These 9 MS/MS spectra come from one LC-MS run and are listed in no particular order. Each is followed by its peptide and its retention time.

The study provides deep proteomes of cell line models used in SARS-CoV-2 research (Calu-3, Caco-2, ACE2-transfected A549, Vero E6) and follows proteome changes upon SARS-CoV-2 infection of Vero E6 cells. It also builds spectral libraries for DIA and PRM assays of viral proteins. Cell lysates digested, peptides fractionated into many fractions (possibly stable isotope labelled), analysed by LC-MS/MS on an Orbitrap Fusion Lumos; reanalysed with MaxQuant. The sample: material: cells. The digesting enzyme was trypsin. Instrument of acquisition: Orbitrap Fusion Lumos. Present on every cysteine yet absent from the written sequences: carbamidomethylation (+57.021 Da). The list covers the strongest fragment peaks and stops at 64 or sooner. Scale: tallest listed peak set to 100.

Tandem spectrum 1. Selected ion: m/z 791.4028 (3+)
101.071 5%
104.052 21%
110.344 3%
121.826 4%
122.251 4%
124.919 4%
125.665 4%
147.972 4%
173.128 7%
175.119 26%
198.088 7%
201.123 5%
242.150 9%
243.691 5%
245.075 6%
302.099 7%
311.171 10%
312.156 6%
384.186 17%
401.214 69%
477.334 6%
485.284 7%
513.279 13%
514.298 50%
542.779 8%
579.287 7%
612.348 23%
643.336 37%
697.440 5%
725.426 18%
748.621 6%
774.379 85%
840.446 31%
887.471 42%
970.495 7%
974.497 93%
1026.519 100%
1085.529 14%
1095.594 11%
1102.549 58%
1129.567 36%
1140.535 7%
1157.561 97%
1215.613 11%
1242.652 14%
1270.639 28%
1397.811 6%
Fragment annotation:
175.12	y1 +R
401.21	y3 +PE
514.30	y4 +L
643.34	y5 +E
774.38	y6 +M
887.47	y7 +L
974.50	y8 +S
1102.55	y9 +Q
513.28	b4
612.35	b5 +V
725.43	b6 +L
840.45	b7 +D
1026.52	b9 +EG
1157.56	b10 +M
579.29	b10++
1270.64	b11 +L
384.19	y3-NH3
1085.53	y9-NH3
542.78	y9-H2O++
1140.54	b10-NH3
485.28	a4
697.44	a6
1129.57	a10
1242.65	a11
173.13	SL-CO internal
201.12	SL internal
242.15	LQ internal
245.08	DE internal
302.10	DEG internal
101.07	Q immonium
104.05	M immonium
Proposed sequence: RENIVLDEGMLQSLMELPER - 99%
Retention time: 15.8 min

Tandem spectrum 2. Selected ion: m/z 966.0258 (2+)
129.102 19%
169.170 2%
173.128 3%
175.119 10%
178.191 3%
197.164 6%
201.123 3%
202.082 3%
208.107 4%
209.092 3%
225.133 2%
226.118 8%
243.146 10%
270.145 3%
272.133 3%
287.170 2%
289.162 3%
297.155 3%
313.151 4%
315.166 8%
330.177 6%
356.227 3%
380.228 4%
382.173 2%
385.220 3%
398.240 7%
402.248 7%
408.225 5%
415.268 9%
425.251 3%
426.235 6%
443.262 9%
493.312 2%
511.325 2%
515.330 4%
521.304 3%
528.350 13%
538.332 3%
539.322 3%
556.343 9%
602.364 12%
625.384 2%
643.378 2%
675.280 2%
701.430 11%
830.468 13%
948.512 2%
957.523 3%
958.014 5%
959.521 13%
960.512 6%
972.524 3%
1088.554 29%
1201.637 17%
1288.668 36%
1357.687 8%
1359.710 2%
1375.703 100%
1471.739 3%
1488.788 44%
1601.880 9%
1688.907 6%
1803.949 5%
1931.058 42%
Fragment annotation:
175.12	y1 +R
289.16	y2 +N
402.25	y3 +L
515.33	y4 +I
602.36	y5 +S
701.43	y6 +V
830.47	y7 +E
959.52	y8 +E
1088.55	y9 +E
1201.64	y10 +L
1288.67	y11 +S
1375.70	y12 +S
1488.79	y13 +I
1601.88	y14 +L
1688.91	y15 +S
243.15	b2 +KN
330.18	b3 +S
443.26	b4 +L
556.34	b5 +I
643.38	b6 +S
972.52	b9 +SLE
272.13	y2-NH3
385.22	y3-NH3
1357.69	y12-H2O
225.13	b2-H2O
226.12	b2-NH3
313.15	b3-NH3
425.25	b4-H2O
426.24	b4-NH3
538.33	b5-H2O
539.32	b5-NH3
415.27	a4
528.35	a5
957.52	precursor-NH3++
173.13	SL-CO internal
201.12	SL internal
202.08	NS internal
297.16	NSL-H2O internal
315.17	NSL internal
Proposed sequence: KNSLISSLEEEVSILNR - 99%
Retention time: 14.6 min

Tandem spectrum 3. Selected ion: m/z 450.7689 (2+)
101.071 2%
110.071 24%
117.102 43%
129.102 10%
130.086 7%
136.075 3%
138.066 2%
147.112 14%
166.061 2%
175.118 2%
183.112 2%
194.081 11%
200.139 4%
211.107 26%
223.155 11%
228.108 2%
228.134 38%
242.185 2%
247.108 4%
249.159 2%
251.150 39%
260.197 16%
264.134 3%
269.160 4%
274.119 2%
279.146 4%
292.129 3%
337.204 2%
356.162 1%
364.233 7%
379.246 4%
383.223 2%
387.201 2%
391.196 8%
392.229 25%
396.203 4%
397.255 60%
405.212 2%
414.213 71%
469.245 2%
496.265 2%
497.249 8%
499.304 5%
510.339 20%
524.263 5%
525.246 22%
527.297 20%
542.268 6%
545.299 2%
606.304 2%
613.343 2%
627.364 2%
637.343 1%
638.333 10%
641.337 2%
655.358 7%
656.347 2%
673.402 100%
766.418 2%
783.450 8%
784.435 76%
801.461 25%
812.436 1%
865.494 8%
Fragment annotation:
147.11	y1 +K
260.20	y2 +L
673.40	y5 +WQV
337.20	y5++
228.13	b2 +IN
414.21	b3 +W
542.27	b4 +Q
641.34	b5 +V
129.10	y1-H2O
130.09	y1-NH3
242.19	y2-H2O
211.11	b2-NH3
396.20	b3-H2O
524.26	b4-H2O
525.25	b4-NH3
200.14	a2
613.34	a5
527.30	WQVL internal
101.07	Q immonium
Proposed sequence: INWQVLK - 85%
Retention time: 5.6 min

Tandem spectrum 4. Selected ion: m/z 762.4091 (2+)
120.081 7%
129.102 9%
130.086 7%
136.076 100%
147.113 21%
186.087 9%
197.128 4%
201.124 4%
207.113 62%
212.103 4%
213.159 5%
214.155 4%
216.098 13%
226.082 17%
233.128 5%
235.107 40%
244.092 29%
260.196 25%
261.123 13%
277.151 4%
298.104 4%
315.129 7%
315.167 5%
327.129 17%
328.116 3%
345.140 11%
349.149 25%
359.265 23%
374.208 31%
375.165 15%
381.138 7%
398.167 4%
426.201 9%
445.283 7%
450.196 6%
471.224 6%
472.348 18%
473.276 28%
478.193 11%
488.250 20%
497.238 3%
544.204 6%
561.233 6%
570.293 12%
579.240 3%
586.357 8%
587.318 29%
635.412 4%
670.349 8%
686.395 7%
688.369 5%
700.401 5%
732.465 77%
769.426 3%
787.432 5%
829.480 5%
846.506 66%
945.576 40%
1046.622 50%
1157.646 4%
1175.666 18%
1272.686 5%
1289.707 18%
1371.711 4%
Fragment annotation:
147.11	y1 +K
260.20	y2 +I
359.27	y3 +V
472.35	y4 +L
635.41	y5 +Y
732.47	y6 +P
846.51	y7 +N
945.58	y8 +V
1046.62	y9 +T
1175.67	y10 +E
1289.71	y11 +N
235.11	b2 +YA
349.15	b3 +N
478.19	b4 +E
579.24	b5 +T
129.10	y1-H2O
130.09	y1-NH3
829.48	y7-NH3
1157.65	y10-H2O
1272.69	y11-NH3
561.23	b5-H2O
207.11	a2
450.20	a4
186.09	AN internal
201.12	TV internal
212.10	NP internal
213.16	LV internal
216.10	NE-CO internal
226.08	NE-H2O internal
233.13	PY-CO internal
244.09	NE internal
261.12	PY internal
315.13	ANE internal
315.17	TVN internal
327.13	NET-H2O internal
345.14	NET internal
374.21	PYL internal
375.17	NPY internal
473.28	PYLV internal
488.25	NPYL internal
586.36	PYLVI internal
136.08	Y immonium
Proposed sequence: YANETVNPYLVIK - 99%
Retention time: 11.4 min

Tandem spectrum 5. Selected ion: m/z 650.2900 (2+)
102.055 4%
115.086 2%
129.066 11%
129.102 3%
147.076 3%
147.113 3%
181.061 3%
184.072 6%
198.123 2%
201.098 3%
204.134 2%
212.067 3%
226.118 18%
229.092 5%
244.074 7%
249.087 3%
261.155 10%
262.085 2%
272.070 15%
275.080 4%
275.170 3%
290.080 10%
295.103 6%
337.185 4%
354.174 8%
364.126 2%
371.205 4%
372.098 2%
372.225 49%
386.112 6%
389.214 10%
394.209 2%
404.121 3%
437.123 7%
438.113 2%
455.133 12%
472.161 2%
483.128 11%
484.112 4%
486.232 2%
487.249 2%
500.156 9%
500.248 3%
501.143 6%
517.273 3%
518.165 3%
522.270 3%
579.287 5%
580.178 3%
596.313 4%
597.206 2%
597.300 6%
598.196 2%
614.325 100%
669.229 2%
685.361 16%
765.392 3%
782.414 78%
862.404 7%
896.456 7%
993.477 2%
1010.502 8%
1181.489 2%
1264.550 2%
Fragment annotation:
147.11	y1 +K
204.13	y2 +G
261.16	y3 +G
389.21	y4 +Q
517.27	y5 +Q
614.33	y6 +P
685.36	y7 +A
782.41	y8 +P
896.46	y9 +N
1010.50	y10 +N
290.08	b2 +EC
404.12	b3 +N
518.17	b4 +N
129.10	y1-H2O
371.21	y4-H2O
500.25	y5-NH3
597.30	y6-NH3
765.39	y8-NH3
993.48	y10-NH3
272.07	b2-H2O
386.11	b3-H2O
500.16	b4-H2O
501.14	b4-NH3
597.21	b5-H2O
598.20	b5-NH3
669.23	b6-NH3
102.06	a1
262.09	a2
198.12	PQ-CO internal
201.10	NN-CO internal
226.12	PQ internal
229.09	NN internal
275.08	CN internal
354.17	PQQ internal
394.21	PAPQ internal
522.27	PAPQQ internal
579.29	PAPQQG internal
Proposed sequence: ECNNPAPQQGGK - 99%
Retention time: 2.6 min

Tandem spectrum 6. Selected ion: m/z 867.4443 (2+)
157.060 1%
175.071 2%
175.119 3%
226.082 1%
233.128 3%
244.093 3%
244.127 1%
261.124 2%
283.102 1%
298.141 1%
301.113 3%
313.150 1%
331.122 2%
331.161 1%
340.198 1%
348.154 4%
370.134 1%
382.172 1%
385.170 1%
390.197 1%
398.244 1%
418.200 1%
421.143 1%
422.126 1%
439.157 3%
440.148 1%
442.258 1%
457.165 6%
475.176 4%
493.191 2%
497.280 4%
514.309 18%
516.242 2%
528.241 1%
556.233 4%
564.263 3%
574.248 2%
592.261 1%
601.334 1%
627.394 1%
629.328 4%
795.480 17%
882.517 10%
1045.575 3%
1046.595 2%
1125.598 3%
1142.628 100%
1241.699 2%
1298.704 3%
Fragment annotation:
175.12	y1 +R
514.31	y4 +PNK
627.39	y5 +I
795.48	y7 +PA
882.52	y8 +S
1045.58	y9 +Y
1142.63	y10 +P
1241.70	y11 +V
1298.70	y12 +G
175.07	b2 +SS
493.19	b6
592.26	b7 +V
497.28	y4-NH3
1125.60	y10-NH3
157.06	b2-H2O
244.09	b3-H2O
331.12	b4-H2O
475.18	b6-H2O
574.25	b7-H2O
564.26	a7
233.13	PY-CO internal
244.13	SGV internal
261.12	PY internal
331.16	SSGV internal
340.20	PNK internal
348.15	PYS internal
516.24	PYSPA internal
629.33	PYSPAI internal
Proposed sequence: SSSSSGVPYSPAIPNKR - 99%
Retention time: 6.5 min

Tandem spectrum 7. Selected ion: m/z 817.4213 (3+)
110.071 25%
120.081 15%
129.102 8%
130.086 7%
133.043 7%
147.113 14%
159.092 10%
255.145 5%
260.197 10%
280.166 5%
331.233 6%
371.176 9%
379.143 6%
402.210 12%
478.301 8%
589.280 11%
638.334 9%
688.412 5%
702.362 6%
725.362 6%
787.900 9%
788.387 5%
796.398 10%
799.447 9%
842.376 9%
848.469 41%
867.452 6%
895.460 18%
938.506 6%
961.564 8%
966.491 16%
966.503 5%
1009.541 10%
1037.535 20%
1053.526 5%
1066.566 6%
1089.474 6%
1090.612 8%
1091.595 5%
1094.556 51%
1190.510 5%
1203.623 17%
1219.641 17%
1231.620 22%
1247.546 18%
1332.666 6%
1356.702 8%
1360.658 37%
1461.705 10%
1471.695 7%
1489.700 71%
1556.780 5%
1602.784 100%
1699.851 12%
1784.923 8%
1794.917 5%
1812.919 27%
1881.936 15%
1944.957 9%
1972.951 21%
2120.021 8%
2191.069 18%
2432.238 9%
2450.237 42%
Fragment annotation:
147.11	y1 +K
260.20	y2 +L
331.23	y3 +A
478.30	y4 +F
638.33	y5 +C
848.47	y7 +PL
961.56	y8 +L
1090.61	y9 +E
1219.64	y10 +E
1356.70	y11 +H
402.21	b4
725.36	b7 +PPE
796.40	b8 +A
895.46	b9 +V
966.50	b10 +A
1037.54	b11 +A
1094.56	b12 +G
1231.62	b13 +H
1360.66	b14 +E
1489.70	b15 +E
1602.78	b16 +L
1699.85	b17 +P
1812.92	b18 +L
1972.95	b19 +C
2120.02	b20 +F
2191.07	b21 +A
129.10	y1-H2O
130.09	y1-NH3
1471.70	b15-H2O
1794.92	b18-H2O
938.51	a10
1009.54	a11
1066.57	a12
1203.62	a13
1332.67	a14
1461.71	a15
1784.92	a18
1944.96	a19
2450.24	precursor
371.18	PLC internal
379.14	CFA internal
589.28	PLCFA internal
702.36	PLCFAL internal
110.07	H immonium
120.08	F immonium
133.04	C(cam) immonium
Proposed sequence: GTSRPPEAVAAGHEELPLCFALK - 99%
Retention time: 10.9 min

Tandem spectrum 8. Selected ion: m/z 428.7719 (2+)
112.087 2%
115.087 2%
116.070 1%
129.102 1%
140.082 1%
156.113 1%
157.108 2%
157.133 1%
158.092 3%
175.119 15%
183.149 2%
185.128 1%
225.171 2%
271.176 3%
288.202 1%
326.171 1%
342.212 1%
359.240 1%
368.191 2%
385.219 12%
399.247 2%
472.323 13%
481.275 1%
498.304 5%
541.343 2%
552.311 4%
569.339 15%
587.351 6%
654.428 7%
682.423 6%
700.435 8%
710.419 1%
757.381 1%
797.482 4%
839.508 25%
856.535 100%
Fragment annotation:
175.12	y1 +R
288.20	y2 +L
359.24	y3 +A
472.32	y4 +I
587.35	y5 +D
700.44	y6 +L
385.22	b3 +RLD
498.30	b4 +I
569.34	b5 +A
682.42	b6 +L
157.11	y1-H2O
158.09	y1-NH3
271.18	y2-NH3
342.21	y3-NH3
368.19	b3-NH3
481.28	b4-NH3
552.31	b5-NH3
541.34	a5
654.43	a6
856.54	precursor
112.09	R-NH3 immonium
Proposed sequence: RLDIALR - 90%; or RIDLALR - 10%
Retention time: 6.8 min

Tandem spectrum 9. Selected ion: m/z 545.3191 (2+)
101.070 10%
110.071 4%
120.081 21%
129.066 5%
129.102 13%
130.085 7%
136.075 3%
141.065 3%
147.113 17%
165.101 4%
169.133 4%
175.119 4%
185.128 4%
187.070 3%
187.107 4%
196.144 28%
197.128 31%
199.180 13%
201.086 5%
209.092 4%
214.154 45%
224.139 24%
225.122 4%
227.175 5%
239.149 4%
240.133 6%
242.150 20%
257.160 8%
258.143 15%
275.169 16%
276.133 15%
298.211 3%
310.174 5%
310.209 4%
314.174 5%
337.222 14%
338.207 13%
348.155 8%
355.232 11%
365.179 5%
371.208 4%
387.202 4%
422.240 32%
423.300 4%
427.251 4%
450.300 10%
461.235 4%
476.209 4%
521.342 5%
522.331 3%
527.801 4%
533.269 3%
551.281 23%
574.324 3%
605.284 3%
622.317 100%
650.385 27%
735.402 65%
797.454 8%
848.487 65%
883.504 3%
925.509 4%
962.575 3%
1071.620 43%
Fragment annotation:
147.11	y1 +K
275.17	y2 +Q
422.24	y3 +F
551.28	y4 +E
622.32	y5 +A
735.40	y6 +I
848.49	y7 +L
242.15	b2 +QL
355.23	b3 +L
129.10	y1-H2O
130.09	y1-NH3
257.16	y2-H2O
258.14	y2-NH3
533.27	y4-H2O
224.14	b2-H2O
225.12	b2-NH3
337.22	b3-H2O
338.21	b3-NH3
521.34	b5-H2O
522.33	b5-NH3
650.39	b6-H2O
797.45	b7-H2O
925.51	b8-H2O
101.07	a1
214.15	a2
185.13	IA internal
199.18	LL-CO internal
201.09	AE internal
227.18	LL internal
276.13	FQ internal
298.21	LIA internal
348.16	AEF internal
427.25	LIAE internal
120.08	F immonium
Proposed sequence: QLLIAEFQK - 99%
Retention time: 11.2 min